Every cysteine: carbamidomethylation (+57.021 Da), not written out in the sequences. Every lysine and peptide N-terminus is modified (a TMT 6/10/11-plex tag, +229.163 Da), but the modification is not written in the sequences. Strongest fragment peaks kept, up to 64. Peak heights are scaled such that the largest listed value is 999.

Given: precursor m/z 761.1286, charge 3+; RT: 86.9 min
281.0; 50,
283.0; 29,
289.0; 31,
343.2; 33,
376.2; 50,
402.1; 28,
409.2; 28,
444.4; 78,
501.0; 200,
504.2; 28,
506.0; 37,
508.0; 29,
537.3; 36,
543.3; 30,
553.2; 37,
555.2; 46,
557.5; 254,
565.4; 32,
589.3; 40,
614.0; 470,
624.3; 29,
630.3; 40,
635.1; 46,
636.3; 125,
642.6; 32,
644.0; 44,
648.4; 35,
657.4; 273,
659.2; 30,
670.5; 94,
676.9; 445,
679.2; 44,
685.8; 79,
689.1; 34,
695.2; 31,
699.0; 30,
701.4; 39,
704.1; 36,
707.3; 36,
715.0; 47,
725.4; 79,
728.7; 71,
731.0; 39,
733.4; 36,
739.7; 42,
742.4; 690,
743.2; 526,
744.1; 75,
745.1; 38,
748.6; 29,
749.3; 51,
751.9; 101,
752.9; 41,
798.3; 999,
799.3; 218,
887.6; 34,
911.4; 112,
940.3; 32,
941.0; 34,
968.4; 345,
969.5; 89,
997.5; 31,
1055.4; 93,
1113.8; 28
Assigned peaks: 798.3 is y7+; 742.4 is b13++; 614.0 is b10++; 676.9 is b12-H2O++; 968.4 is y9+; 657.4 is b11++; 557.5 is b9++; 799.3 is y7+ isotope; 501.0 is y4+; 911.4 is y8+; 1055.4 is y10+; 969.5 is y9+ isotope; 685.8 is b12++; 630.3 is y5+; 701.4 is y6+; 289.0 is y2+; 402.1 is y3+
Top hit: TTVLTAALLLSGIPAEVINR
Est. probability: 99%
Formula: C100[13C]4H182N25[15N]O30
Monoisotopic mass: 2280.3620 Da
Mass error: +0.9 ppm
Protein match: Guided entry of tail-anchored proteins factor CAMLG (CAMLG, P49069)
Precursor neutral mass: 2280.364 Da

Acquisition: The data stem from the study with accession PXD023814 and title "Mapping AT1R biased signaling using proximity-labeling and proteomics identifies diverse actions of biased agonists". Source species: Homo sapiens. The sample: material: cells (streptavidin-enriched proximity-labeled proteins); genotype: doxycycline-inducible AT1R-APEX overexpression; extract: biotin-streptavidin enrichment; method: TMT multiplexed labeling, Orbitrap. Cleaved with trypsin. Fragmented by CID. Fragment m/z values are accurate only to about 0.5.